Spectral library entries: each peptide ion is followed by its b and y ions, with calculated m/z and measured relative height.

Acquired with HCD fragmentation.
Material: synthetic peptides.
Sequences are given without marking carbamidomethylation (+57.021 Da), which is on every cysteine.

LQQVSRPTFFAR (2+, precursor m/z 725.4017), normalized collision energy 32
175.119 100 y1
242.150 72 b2
246.156 11 y2
370.208 47 b3
393.224 8 y3
447.751 5 y7^2
455.759 4 b8^2
469.277 8 b4
491.267 4 y8^2
529.293 6 b9^2
540.293 6 y4
540.801 8 y9^2
604.830 12 y10^2
641.341 5 y5
668.860 13 y11^2
712.410 28 b6
738.393 93 y6
981.526 5 y8
1057.579 14 b9
1204.647 12 b10
1275.684 37 b11

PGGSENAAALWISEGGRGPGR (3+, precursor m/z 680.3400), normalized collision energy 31
155.081 19 b2
175.119 8 y1
212.103 17 b3
299.135 11 b4
328.683 8 y7^2
386.215 4 y4
428.178 9 b5
436.720 5 y9^2
493.262 6 y10^2
542.221 3 b6
586.302 16 y11^2
613.258 4 b7
642.844 19 y12^2
656.359 3 y7
678.363 38 y13^2
713.881 68 y14^2
749.400 42 y15^2
755.332 5 b9
806.421 53 y16^2
868.416 3 b10
870.942 24 y17^2
914.458 22 y18^2
942.969 44 y19^2
971.480 100 y20^2

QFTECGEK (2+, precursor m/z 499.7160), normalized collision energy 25
147.113 42 y1
276.134 13 b2
333.177 54 y3
362.153 48 y6^2
493.208 77 y4
622.250 58 y5
723.298 100 y6
870.366 12 y7

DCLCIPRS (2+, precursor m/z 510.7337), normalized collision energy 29
106.050 8 y1
262.151 3 y2
276.065 72 b2
316.663 1 y5^2
359.204 72 y3
373.205 5 y6^2
389.149 18 b3
453.220 6 y7^2
472.288 33 y4
549.180 11 b4
632.318 100 y5
662.264 1 b5
745.403 74 y6
915.418 4 b7

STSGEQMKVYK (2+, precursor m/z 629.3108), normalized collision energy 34
147.113 81 y1
189.087 44 b2
310.176 89 y2
409.245 15 y3
491.755 25 y8^2
535.271 51 y9^2
537.340 26 y4
585.795 22 y10^2
668.380 32 y5
796.439 28 y6
849.377 13 b8
925.481 16 y7
948.445 23 b9
982.503 67 y8
1069.535 100 y9

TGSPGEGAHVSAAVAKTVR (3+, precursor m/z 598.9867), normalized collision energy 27
159.076 18 b2
175.119 3 y1
246.108 23 b3
287.687 3 y5^2
337.221 1 y6^2
375.235 3 y3
451.775 2 y9^2
501.309 2 y10^2
503.330 3 y4
529.225 1 b6
569.838 7 y11^2
574.367 8 y5
605.357 3 y12^2
633.867 16 y13^2
673.436 2 y6
698.389 11 y14^2
726.900 24 y15^2
744.473 2 y7
775.426 100 y16^2
815.510 2 y8
818.942 15 y17^2
847.453 10 y18^2
902.542 10 y9
1001.610 2 y10

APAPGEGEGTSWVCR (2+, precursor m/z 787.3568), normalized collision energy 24
169.097 6 b2
175.119 1 y1
240.134 6 b3
335.150 1 y2
337.187 1 b4
394.208 1 b5
434.218 2 y3
523.251 3 b6
580.273 1 b7
620.297 1 y4
667.793 100 y12^2
703.312 18 y13^2
707.329 2 y5
709.315 2 b8
751.838 11 y14^2
808.377 1 y6
865.398 5 y7
867.384 1 b10
994.441 2 y8
1051.463 6 y9
1140.496 1 b12
1180.505 1 y10
1237.527 3 y11
1239.564 1 b13
1334.579 13 y12
1405.616 6 y13

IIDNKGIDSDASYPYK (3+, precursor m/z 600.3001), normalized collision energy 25
147.113 3 y1
227.175 19 b2
310.176 2 y2
342.202 2 b3
364.684 1 y6^2
407.229 20 y3
435.240 2 b8^2
456.245 1 b4
465.714 1 y8^2
536.269 4 b10^2
570.292 5 y4
571.788 1 b11^2
641.362 3 b6
657.324 9 y5
672.328 7 y12^2
696.836 1 b13^2
728.361 9 y6
729.349 18 y13^2
754.446 2 b7
786.862 100 y14^2
843.388 50 y7
843.404 50 y15^2
869.473 2 b8
930.420 7 y8
1045.447 9 y9
1071.532 1 b10
1158.531 2 y10
1215.553 7 y11

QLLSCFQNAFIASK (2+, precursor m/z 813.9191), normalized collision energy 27
147.113 10 y1
234.145 38 y2
242.150 70 b2
305.182 76 y3
355.234 51 b3
418.266 35 y4
442.266 11 b4
513.274 1 y9^2
565.334 27 y5
593.290 18 y10^2
602.297 4 b5
636.372 17 y6
636.806 19 y11^2
693.348 17 y12^2
749.365 5 b6
749.890 5 y13^2
750.414 40 y7
877.424 3 b7
878.473 45 y8
991.467 2 b8
1025.542 60 y9
1062.504 4 b9
1185.572 46 y10
1209.572 6 b10
1272.604 100 y11
1322.656 4 b11
1385.688 58 y12
1393.693 2 b12
1498.772 2 y13

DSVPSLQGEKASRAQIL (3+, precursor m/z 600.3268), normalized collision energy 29
132.102 10 y1
203.066 9 b2
245.186 3 y2
302.135 1 b3
600.838 59 y11^2
657.380 5 y12^2
687.415 1 y6
700.896 9 y13^2
749.423 100 y14^2
758.452 3 y7
798.957 4 y15^2
842.473 1 y16^2
886.547 2 y8
1072.611 2 y10
1200.670 1 y11

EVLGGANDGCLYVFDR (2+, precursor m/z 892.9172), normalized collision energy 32
175.119 66 y1
229.118 91 b2
290.146 32 y2
342.202 6 b3
399.224 3 b4
437.214 100 y3
456.245 3 b5
527.282 4 b6
536.283 75 y4
629.780 3 y10^2
641.325 2 b7
665.298 1 y11^2
699.346 65 y5
722.320 2 y13^2
756.352 1 b8
778.862 4 y14^2
812.430 34 y6
972.461 23 y7
1029.482 84 y8
1086.488 1 b11
1144.509 44 y9
1258.552 52 y10
1329.589 16 y11
1386.611 27 y12
1443.632 67 y13
1556.716 17 y14

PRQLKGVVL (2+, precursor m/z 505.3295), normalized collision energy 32
132.102 11 y1
231.170 44 y2
254.161 11 b2
312.203 19 b5^2
340.714 32 b6^2
382.220 8 b3
390.248 100 b7^2
439.782 59 b8^2
495.304 24 b4
515.355 3 y5
623.399 65 b5
680.420 34 b6
779.489 78 b7
878.557 6 b8

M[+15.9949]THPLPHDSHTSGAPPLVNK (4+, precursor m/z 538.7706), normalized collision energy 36
147.113 35 y1
249.090 7 b2
261.156 51 y2
285.684 15 y5^2
334.211 61 y6^2
360.224 23 y3
386.149 26 b3
424.193 4 b11^3
472.210 21 b13^3
473.308 14 y4
495.889 8 b14^3
570.361 100 y5
585.261 5 b10^2
596.286 28 b5
604.325 6 y12^2
667.414 73 y6
707.812 33 b13^2
743.331 67 b14^2
945.425 7 b8